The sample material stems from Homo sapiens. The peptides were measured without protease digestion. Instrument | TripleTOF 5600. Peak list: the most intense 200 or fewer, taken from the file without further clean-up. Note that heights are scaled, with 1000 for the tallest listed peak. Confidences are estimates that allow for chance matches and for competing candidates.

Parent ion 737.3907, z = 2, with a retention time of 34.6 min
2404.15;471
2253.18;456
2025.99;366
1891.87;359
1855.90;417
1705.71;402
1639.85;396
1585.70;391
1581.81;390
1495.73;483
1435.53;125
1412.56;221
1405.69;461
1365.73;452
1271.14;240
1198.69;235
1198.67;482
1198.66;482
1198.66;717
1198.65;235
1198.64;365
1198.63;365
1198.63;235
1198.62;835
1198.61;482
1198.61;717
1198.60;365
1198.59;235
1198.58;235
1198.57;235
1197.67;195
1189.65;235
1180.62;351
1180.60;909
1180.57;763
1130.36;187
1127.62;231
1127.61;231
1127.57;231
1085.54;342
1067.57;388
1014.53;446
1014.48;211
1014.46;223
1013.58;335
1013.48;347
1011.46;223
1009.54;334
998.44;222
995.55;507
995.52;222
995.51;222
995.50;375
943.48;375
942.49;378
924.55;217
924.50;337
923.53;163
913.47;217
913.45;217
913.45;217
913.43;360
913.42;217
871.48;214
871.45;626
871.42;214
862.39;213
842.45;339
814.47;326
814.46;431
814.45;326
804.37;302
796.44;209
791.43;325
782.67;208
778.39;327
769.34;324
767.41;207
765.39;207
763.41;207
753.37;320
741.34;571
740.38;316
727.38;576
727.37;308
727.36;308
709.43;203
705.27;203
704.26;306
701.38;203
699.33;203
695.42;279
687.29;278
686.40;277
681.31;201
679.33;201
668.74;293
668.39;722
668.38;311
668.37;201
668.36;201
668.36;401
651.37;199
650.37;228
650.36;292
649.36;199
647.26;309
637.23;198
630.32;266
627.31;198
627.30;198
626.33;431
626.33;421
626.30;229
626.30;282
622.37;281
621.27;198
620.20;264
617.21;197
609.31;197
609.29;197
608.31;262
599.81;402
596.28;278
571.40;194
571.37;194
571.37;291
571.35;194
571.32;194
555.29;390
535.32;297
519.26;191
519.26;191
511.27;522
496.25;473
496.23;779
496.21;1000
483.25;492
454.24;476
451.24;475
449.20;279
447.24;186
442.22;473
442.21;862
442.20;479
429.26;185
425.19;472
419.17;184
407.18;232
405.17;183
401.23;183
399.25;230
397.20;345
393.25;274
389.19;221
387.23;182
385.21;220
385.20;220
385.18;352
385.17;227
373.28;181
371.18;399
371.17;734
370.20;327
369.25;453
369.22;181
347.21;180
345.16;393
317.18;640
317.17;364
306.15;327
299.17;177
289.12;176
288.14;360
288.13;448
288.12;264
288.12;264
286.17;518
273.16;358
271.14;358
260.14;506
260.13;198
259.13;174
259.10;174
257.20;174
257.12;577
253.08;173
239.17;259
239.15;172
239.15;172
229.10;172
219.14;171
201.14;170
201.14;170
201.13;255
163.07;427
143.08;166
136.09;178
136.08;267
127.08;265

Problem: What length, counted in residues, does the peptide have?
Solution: Number of residues: 15.

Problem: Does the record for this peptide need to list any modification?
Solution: Modifications to report: none.

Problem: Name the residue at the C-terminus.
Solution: Glycine (G)

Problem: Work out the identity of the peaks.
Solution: 163.07 = y2; 286.17 = b3; 454.24 = b4-H2O; 555.29 = b5-H2O; 668.38 = b6-H2O; 686.40 = b6; 796.44 = b7-H2O; 814.45 = b7; 871.45 = b8; 924.50 = b9-H2O; 942.49 = b9; 943.48 = b9 isotope; 995.55 = b10-H2O; 1013.58 = b10; 1127.57 = b11; 1180.60 = b12-H2O; 1198.62 = b12

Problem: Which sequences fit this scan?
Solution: LATWTIQGAANALSG, probability 0.99

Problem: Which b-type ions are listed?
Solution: b3, b6, b7, b8, b9, b10, b11 and b12.

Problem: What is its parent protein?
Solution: Transferrin receptor protein 1 (TFRC, P02786), residues 737 to 751.

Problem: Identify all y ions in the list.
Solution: y2.